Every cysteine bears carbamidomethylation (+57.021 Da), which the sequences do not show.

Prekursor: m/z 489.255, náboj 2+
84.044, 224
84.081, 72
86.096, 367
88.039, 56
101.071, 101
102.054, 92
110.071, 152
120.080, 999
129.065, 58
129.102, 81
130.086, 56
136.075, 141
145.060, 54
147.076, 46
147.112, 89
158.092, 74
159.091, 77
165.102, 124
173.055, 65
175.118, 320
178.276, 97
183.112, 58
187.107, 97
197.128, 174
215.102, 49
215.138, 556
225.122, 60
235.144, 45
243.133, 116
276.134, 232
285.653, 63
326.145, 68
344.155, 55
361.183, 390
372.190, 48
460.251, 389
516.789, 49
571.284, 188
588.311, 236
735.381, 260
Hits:
* ELFQVGER | 0.99
Formula: C43H68N12O14
Intensity explained: 74%
From protein: Angiopoietin-related protein 4 (ANGPTL4, Q9BY76)
Protein positions: 190-197
Organism: Homo sapiens
Observed mass: 976.495 Da
Termini: one end was not made by the enzyme
Residues the ladder does not order: E1-L2, G6-E7
Ion assignments: y1 = 175.118, y3 = 361.183, y4 = 460.251, y5 = 588.311, y6 = 735.381, b2 = 243.133, y1-17 = 158.092, y3-17 = 344.155, y5-17 = 571.284, y5-18^2 = 285.653, b2-18 = 225.122, b3-18 = 372.190, a1 = 102.054, a2 = 215.138, int FQ = 276.134, imm. E-18 = 84.044, imm. L/I = 86.096, imm. Q = 101.071, imm. F = 120.080

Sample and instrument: Taxonomy: Homo sapiens. Sample details: material: conditioned medium; strain: leader subpopulation. The peptides come from proteins digested with trypsin. Fragmentation: HCD; instrument: Thermo Orbitrap Fusion Lumos Tribrid.